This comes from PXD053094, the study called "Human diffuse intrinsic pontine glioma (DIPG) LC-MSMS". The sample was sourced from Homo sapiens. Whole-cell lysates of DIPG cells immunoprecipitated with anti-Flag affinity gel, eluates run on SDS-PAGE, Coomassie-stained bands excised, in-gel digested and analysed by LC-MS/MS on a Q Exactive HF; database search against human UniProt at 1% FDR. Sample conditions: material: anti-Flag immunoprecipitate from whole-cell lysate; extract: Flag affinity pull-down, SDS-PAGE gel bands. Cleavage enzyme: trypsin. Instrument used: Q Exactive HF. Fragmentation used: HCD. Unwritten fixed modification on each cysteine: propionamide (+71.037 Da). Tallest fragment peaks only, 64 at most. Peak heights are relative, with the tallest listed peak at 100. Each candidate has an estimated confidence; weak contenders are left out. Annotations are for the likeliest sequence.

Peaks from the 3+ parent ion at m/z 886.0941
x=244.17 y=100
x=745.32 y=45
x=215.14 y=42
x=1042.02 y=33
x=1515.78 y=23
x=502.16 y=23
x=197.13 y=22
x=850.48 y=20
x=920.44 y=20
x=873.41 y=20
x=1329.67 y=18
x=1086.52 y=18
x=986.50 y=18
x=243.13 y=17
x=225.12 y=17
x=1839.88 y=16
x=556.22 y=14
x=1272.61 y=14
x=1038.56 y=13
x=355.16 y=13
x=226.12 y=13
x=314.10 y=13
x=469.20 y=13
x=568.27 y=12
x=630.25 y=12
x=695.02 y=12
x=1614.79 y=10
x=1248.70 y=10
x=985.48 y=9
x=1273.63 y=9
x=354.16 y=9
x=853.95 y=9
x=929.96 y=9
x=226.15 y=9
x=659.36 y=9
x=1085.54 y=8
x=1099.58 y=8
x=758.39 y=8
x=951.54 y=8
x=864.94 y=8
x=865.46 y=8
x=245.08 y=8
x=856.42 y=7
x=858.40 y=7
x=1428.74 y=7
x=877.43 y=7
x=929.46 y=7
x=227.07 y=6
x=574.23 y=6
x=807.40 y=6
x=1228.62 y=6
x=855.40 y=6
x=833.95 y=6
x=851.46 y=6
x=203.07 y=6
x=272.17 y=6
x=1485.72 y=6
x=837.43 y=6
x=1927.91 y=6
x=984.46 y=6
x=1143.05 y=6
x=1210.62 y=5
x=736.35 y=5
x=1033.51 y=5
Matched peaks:
internal DS	203.07
a2	215.14
b2-H2O	225.12
internal PQ	226.12
y2-H2O	226.15
internal ED-H2O	227.07
b2	243.13
y2	244.17
internal ED	245.08
b3-H2O	354.16
internal PQE	355.16
b4-H2O	469.20
internal PCDD	502.16
b5-H2O	556.22
internal PQENV	568.27
b5	574.23
y5-H2O	630.25
y6	745.32
y13^2	758.39
y7-H2O	855.40
y15-NH3^2	856.42
y15^2	864.94
y7	873.41
y16^2	929.46
y16^2+i	929.96
y8	986.50
y18-NH3^2	1033.51
y18^2	1042.02
y19^2	1085.54
y9	1099.58
y20^2	1143.05
y10-H2O	1210.62
y10	1228.62
y11	1329.67
y12	1428.74
y13	1515.78
Candidate peptides:
1) ELEDSPQENVSVTEIIKPCDDPK (0.99)
Formula: C112H182N28O44S
Calculated monoisotopic mass: 2655.2585 Da
Precursor mass error: +0.7 ppm
Intensity explained: 67%
Cleavages seen: 15 of 22
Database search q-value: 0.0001
Protein's organism: Homo sapiens
Measured neutral mass: 2655.260 Da
Residues the ladder does not order: E1-L2, P6-Q7, N9-V10, P18-D21, P22-K23